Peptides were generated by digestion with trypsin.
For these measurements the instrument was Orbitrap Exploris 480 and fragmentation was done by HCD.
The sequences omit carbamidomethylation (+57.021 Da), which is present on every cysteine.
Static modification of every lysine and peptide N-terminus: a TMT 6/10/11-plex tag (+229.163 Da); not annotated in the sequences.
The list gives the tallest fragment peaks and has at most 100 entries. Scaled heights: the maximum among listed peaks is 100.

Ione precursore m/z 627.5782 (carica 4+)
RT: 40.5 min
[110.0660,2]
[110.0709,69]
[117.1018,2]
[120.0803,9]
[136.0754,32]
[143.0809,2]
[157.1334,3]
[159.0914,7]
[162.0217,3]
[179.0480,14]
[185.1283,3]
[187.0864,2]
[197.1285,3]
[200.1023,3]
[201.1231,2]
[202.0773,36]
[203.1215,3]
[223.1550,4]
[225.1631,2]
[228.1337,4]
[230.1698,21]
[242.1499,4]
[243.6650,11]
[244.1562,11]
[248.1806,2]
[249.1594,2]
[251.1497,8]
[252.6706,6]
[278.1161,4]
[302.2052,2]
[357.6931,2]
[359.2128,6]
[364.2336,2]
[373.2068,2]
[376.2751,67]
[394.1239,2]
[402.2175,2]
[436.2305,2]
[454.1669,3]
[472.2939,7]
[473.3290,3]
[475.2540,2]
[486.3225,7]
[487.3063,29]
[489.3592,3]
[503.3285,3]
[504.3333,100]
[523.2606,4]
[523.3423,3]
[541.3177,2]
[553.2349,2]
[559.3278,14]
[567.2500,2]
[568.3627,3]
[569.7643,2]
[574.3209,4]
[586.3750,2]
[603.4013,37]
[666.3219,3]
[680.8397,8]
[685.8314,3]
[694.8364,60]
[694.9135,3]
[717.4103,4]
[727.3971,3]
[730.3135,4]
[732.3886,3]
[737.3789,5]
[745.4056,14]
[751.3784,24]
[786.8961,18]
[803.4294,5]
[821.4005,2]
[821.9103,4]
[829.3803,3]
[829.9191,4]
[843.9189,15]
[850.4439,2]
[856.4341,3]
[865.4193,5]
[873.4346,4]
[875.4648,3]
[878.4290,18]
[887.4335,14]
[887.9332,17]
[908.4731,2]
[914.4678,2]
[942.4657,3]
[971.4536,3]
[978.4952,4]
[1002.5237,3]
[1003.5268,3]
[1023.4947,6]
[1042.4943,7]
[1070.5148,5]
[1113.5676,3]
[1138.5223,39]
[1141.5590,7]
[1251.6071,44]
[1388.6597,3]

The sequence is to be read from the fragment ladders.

The precursor appears at m/z 627.5782 with charge 4+; its neutral mass is 2506.284 Da.

From the C-terminus, the y series, with water plus one proton (19.018) as its origin:
y1 376.2751: +357.2573 = K(+229.16)
y2 504.3333: +128.0582 = Q
y3 603.4013: +99.0680 = V
The gap from the last y ion to the whole peptide (MH+) is 1903.89, which corresponds to an unassigned stretch

b series, read from the N-terminus, starting from a proton (1.007):
b1 359.2128: +358.2055 = E with the terminal +229.16
b2 472.2939: +113.0811 = L/I
b3 559.3278: +87.0339 = S
b4 745.4056: +186.0778 = W
b5 908.4731: +163.0675 = Y
b6 1023.4947: +115.0216 = D
b7 1138.5223: +115.0276 = D
b8 1251.6071: +113.0848 = L/I
b9 1388.6597: +137.0526 = H

Joining the ladders at b 1388.6597 and y 603.4013: 516.24 = an unassigned stretch

Result: ELSWYDDLH[516.24]VQK, incomplete where a mass is shown. Leu and Ile weigh the same, so both are written L.

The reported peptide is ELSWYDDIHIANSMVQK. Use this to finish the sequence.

516.24 = IANSM (calculated 516.237)
The whole peptide comes to 2506.293 Da, against 2506.284 measured.

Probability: 0.99
Fragment assignments:
y2: 504.3333
immonium H: 110.0709
y1: 376.2751
b9++: 694.8364
b8: 1251.6071
b7: 1138.5223
y3: 603.4013
immonium Y: 136.0754
y2-NH3: 487.3063
b10++: 751.3784
tag ion: 230.1698
b11++: 786.8961
b13-H2O++: 878.4290
b13++ M+1: 887.9332
b12++: 843.9189
b3: 559.3278
b4: 745.4056
b13++: 887.4335
y2-NH3++: 244.1562
int. IH: 251.1497
b2: 472.2939
immonium W: 159.0914
y2-H2O: 486.3225
b6: 1023.4947
b1: 359.2128
y2++: 252.6706
y4-NH3: 717.4103
int. IH-CO: 223.1550
y13-NH3++: 873.4346
int. VQ: 228.1337
int. IA: 185.1283
b4-H2O: 727.3971
b9: 1388.6597
b9-H2O++: 685.8314
int. IA-CO: 157.1334
b3-H2O: 541.3177
b5: 908.4731
int. IHI: 364.2336
int. YDD: 394.1239
int. HIAN: 436.2305
y3++: 302.2052
y3-NH3: 586.3750
int. LS: 201.1231